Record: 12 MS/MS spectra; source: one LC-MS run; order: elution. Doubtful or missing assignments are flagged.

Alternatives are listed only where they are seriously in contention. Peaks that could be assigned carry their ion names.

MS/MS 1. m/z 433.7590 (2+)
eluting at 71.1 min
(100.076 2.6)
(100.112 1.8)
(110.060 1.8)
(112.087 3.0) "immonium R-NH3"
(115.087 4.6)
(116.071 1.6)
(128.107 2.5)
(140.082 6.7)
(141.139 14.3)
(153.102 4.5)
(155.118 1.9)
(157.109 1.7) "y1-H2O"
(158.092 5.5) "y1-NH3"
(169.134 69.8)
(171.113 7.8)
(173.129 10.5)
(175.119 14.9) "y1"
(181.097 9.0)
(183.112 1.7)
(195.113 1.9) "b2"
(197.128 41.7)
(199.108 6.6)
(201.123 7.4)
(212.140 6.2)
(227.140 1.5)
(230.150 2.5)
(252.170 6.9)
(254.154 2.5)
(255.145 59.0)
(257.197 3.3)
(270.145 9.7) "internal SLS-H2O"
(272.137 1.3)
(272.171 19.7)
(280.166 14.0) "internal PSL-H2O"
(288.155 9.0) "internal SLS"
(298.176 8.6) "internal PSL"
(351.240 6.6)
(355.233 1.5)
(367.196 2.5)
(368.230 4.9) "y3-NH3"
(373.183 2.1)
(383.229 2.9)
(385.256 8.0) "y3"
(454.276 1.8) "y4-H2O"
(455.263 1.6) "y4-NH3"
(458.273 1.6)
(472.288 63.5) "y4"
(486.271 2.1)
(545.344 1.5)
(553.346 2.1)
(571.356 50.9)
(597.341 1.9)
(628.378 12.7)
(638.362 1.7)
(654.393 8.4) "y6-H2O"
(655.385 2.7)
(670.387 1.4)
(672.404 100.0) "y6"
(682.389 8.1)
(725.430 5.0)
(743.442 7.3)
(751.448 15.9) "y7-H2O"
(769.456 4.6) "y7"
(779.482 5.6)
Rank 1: PPSLSPLR
P(correct): 85%
Also possible: none of these - 15%

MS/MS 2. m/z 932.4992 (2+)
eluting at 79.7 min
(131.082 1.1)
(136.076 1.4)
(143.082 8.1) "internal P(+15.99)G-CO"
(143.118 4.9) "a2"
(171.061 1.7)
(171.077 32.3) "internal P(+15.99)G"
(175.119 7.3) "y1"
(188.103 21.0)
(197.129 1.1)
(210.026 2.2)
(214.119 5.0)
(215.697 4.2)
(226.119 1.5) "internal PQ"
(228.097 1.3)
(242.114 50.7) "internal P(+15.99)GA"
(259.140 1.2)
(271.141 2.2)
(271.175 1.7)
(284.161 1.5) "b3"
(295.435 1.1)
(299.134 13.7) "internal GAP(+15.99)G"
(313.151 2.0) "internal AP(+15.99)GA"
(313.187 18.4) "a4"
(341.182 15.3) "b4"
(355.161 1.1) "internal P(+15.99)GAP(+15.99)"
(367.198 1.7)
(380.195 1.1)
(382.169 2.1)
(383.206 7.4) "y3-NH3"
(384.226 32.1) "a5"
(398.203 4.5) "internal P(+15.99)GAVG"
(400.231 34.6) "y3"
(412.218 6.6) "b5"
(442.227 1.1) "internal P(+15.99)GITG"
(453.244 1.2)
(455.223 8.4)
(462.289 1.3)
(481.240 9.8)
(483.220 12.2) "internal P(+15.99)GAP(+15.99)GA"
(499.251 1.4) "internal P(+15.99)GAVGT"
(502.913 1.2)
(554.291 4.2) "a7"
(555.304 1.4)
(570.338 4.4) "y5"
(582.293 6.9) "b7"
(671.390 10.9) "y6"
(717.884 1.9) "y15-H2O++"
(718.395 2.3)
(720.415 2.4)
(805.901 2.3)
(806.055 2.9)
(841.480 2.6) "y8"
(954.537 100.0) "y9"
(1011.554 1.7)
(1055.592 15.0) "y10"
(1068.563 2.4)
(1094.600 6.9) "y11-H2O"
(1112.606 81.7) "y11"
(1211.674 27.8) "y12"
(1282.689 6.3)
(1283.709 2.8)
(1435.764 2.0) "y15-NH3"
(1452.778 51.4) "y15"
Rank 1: GLP(+15.99)GAP(+15.99)GAVGTP(+15.99)GITGIPQR
P(correct): 70%
Also possible: none of these - 30%

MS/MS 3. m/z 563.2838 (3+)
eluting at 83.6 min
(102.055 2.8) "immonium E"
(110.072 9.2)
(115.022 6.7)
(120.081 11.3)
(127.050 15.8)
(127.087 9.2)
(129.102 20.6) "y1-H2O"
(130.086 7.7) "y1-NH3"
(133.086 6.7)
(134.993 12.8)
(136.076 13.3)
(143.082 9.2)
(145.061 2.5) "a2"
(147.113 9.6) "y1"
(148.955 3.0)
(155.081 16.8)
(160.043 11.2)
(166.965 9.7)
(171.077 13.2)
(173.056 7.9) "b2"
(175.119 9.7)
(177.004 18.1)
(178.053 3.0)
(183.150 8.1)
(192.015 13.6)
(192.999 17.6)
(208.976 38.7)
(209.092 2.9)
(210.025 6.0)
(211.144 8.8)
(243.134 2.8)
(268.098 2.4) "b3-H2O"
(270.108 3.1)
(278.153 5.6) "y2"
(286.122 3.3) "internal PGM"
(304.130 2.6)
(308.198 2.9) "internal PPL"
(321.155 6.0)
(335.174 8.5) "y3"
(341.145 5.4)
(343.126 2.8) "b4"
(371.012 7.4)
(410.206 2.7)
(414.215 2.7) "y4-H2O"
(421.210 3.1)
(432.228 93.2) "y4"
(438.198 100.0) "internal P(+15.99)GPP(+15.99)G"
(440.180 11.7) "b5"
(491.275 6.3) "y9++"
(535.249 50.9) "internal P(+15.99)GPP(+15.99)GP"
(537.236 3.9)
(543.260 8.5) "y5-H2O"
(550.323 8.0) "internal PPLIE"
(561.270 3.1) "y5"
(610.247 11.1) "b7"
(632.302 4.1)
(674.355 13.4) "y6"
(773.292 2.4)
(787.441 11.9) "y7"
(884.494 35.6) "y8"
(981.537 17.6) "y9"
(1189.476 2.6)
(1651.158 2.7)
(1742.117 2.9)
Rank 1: GDP(+15.99)GPP(+15.99)GPPPLIEPGMK
P(correct): 70%
Also possible: none of these - 30%

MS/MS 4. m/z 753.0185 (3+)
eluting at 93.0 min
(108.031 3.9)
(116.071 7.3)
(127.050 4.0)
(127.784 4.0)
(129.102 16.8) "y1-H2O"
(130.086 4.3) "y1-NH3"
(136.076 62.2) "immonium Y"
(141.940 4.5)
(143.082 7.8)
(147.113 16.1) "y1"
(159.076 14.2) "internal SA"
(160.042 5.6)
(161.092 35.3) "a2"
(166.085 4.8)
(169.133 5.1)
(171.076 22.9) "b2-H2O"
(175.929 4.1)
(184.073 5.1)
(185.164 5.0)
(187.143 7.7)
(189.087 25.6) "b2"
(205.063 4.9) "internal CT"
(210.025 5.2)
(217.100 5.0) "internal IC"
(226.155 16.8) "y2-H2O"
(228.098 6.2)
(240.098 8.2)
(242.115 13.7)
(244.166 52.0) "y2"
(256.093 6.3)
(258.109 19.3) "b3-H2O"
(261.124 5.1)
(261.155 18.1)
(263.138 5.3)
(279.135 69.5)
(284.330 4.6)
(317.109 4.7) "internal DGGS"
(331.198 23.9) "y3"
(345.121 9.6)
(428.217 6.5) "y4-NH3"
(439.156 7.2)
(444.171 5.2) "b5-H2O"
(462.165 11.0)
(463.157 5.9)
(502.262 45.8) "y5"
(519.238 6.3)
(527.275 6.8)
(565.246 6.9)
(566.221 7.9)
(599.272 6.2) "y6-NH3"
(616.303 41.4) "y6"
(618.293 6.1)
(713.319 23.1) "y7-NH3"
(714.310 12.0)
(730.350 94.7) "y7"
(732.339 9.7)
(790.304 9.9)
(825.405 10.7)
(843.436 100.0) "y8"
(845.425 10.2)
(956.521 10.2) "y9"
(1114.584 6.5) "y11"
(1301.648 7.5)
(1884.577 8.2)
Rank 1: TSSADGGSYICTGTLLNNGNSPK
P(correct): 90%

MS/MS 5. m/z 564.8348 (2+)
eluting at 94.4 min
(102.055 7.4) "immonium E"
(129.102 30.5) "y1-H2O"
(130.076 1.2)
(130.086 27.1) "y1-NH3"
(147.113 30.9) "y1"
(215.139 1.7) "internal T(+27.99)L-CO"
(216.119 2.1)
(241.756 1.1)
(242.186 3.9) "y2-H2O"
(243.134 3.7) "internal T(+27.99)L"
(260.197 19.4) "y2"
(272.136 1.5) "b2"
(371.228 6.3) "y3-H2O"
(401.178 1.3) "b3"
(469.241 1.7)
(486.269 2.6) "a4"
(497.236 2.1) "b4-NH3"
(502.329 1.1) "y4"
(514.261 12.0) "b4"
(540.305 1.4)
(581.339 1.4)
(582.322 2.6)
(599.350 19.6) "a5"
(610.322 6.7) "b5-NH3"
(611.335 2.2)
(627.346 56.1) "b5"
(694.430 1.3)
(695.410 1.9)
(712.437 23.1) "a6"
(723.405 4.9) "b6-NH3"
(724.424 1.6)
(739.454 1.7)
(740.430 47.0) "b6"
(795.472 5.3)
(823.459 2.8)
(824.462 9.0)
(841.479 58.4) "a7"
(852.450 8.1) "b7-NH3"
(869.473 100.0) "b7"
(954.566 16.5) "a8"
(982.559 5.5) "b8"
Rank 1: RDT(+27.99)LLLELK
P(correct): 85%
Also possible: none of these - 15%

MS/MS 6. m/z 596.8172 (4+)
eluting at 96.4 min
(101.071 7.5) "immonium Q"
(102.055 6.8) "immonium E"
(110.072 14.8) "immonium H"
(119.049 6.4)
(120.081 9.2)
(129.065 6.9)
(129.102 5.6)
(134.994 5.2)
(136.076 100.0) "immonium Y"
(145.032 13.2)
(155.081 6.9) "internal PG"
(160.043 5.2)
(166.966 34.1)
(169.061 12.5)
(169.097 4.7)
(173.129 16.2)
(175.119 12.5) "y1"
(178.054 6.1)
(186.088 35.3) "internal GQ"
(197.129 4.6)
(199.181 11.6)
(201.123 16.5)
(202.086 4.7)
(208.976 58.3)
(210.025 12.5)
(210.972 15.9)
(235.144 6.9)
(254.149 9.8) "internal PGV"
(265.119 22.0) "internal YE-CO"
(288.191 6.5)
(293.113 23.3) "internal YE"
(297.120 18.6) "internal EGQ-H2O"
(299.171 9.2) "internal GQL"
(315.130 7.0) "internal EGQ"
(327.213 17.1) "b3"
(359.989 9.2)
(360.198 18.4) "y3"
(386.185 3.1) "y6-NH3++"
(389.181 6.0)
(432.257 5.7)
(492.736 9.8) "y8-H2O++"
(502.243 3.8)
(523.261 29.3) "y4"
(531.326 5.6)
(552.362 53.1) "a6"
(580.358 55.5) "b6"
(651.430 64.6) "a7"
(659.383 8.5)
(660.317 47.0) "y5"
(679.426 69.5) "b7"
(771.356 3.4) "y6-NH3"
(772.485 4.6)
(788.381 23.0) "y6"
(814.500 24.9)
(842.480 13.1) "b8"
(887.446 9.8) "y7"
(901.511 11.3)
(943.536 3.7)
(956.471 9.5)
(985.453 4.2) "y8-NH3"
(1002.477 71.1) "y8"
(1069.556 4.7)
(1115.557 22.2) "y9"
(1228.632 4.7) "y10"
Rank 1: GLRPGVVYEGQLIS(+27.99)VQHYGQR
P(correct): 90%

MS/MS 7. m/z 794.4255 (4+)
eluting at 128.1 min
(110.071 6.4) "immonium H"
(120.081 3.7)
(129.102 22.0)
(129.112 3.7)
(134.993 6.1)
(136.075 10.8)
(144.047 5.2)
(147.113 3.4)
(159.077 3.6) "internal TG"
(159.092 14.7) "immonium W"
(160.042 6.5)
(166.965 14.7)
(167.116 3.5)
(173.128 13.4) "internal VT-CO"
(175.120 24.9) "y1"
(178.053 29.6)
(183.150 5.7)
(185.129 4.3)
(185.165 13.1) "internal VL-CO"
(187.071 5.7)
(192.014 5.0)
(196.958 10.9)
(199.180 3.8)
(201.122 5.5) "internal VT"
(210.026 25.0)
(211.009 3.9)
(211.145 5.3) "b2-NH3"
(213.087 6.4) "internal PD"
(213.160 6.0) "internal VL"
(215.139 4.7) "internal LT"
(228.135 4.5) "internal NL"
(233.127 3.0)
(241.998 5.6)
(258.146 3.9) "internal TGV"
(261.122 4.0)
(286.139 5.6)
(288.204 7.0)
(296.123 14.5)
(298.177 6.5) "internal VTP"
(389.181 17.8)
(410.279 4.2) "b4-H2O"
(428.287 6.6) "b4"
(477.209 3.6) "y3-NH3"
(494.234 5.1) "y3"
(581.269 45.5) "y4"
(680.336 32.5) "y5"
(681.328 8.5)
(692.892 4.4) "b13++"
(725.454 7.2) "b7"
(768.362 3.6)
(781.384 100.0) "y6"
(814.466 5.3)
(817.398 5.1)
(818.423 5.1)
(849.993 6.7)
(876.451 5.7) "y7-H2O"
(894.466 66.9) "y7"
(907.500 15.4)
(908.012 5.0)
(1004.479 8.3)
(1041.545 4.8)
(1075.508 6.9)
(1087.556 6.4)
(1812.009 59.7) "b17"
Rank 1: KVVTPLSPPTNLHLEANPDTGVLTVSW(+3.99)ER
P(correct): 40%
Also possible: none of these - 60%

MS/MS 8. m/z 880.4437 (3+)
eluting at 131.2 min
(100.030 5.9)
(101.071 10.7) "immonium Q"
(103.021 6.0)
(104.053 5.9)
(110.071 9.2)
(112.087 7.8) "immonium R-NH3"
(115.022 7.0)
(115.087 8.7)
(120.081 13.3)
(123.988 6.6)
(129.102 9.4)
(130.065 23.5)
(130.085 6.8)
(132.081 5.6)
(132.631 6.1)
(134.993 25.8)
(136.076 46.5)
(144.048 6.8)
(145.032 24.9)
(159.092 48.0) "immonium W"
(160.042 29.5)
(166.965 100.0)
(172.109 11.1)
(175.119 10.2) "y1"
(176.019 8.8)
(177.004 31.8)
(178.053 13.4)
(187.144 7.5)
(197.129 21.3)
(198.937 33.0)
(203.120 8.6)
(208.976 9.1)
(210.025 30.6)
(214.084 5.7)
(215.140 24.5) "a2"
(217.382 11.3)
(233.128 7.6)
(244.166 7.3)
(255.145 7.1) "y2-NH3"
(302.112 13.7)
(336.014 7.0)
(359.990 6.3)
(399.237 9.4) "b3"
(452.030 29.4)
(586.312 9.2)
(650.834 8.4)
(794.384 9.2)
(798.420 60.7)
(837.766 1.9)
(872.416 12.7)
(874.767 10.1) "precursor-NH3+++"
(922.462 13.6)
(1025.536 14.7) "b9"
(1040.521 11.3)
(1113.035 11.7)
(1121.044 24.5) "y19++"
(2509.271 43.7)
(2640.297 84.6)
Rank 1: EIRPNSTVQWEELCRPWVSGPR
P(correct): 60%
Also possible: none of these - 40%

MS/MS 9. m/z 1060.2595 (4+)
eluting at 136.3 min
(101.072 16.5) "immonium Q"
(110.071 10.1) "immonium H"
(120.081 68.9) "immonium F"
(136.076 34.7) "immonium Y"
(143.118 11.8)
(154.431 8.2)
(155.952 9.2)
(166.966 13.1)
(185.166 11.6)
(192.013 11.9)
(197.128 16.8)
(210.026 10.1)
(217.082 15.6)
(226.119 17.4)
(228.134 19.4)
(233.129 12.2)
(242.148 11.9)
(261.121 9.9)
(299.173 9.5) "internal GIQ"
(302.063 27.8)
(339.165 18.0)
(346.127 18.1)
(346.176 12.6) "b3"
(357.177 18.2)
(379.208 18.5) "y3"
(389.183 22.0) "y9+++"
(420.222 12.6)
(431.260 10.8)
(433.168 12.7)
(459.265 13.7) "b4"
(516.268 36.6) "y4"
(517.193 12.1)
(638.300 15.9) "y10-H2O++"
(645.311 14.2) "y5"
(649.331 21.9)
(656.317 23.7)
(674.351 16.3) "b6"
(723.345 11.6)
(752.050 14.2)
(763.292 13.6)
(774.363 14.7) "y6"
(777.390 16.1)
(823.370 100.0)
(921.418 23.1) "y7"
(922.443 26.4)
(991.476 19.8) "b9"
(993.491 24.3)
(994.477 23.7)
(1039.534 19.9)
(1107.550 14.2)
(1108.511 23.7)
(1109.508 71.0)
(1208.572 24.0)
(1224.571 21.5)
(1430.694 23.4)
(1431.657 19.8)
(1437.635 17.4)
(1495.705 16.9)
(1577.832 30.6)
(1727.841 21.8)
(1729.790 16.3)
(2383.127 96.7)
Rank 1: TPFITNPGYDTGNGIQLP(+15.99)GTSGQQPSLGQQMIFEEHGFR with an M+2 precursor
P(correct): 40%
Also possible: TPFITNP(+15.99)GYDTGNGIQLPGTSGQQPSLGQQMIFEEHGFR with an M+2 precursor - 30%; TPFITNPGYDTGNGIQLPGTSGQQPSLGQQM(+15.99)IFEEHGFR with an M+2 precursor - 15%; none of these - 15%
The site of the modification is ambiguous.

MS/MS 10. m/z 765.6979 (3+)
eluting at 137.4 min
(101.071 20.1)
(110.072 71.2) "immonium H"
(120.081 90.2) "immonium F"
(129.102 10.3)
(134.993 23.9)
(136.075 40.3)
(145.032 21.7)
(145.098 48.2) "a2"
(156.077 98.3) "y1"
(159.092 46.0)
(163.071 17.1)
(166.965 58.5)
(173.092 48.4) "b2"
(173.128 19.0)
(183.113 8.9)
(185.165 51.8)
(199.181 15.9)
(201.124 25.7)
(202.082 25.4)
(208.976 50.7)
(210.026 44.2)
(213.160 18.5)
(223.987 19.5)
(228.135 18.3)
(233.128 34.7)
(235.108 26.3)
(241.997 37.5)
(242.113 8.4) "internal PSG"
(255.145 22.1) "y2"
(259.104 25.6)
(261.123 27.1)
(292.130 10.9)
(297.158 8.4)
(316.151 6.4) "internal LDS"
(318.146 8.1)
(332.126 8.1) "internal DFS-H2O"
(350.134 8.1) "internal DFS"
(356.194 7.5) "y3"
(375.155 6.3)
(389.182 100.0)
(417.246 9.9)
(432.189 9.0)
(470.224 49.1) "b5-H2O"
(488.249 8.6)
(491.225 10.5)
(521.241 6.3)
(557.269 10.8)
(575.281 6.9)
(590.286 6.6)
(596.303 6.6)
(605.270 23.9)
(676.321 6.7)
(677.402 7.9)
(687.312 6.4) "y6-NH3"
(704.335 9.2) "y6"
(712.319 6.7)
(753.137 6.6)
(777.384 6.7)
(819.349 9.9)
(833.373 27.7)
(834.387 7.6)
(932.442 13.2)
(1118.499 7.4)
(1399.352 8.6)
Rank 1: TALDSPSGIDFSDITANSFTVH
P(correct): 90%

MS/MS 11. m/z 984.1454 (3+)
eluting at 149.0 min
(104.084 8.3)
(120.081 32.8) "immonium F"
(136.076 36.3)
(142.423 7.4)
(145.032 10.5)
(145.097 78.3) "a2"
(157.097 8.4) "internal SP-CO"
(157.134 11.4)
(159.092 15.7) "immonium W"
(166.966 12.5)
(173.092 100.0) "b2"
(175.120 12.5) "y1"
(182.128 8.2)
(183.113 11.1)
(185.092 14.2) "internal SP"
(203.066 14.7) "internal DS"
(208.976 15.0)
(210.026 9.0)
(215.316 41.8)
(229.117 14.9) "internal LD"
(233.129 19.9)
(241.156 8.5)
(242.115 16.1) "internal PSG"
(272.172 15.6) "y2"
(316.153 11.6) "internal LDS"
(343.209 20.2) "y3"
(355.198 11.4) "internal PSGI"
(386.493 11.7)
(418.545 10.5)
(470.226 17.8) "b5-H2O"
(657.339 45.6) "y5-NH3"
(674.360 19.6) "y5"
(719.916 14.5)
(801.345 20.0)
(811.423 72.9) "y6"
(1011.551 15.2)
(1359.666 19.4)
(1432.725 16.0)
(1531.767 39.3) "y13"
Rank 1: TALDSPSGIDFSDITANSFTVHW(+31.99)IAPR
P(correct): 40%
Also possible: none of these - 60%

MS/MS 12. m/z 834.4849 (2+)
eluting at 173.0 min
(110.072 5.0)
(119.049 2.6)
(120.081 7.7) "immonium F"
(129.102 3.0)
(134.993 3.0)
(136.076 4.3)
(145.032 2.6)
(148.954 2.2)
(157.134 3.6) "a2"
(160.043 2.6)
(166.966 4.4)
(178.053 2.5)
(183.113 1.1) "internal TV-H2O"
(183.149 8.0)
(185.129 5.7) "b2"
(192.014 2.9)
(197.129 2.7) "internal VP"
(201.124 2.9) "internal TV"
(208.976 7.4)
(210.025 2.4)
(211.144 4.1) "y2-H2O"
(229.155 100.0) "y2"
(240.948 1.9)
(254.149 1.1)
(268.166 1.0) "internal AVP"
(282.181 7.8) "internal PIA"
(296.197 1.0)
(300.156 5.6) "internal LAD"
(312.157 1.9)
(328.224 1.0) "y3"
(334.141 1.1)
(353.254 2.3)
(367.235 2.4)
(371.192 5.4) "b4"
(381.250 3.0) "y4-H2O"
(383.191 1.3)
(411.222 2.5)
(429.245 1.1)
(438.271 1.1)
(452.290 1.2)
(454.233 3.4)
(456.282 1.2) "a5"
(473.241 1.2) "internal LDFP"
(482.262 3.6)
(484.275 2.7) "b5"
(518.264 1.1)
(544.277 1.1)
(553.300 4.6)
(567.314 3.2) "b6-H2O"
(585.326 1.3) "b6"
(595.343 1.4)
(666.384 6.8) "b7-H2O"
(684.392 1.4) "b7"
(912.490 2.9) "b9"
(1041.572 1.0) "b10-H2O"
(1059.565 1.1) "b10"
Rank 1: ALADLTVLDFPIAVPL
P(correct): 99%

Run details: Digest: trypsin. Tandem mass spectra were obtained on Q Exactive HF.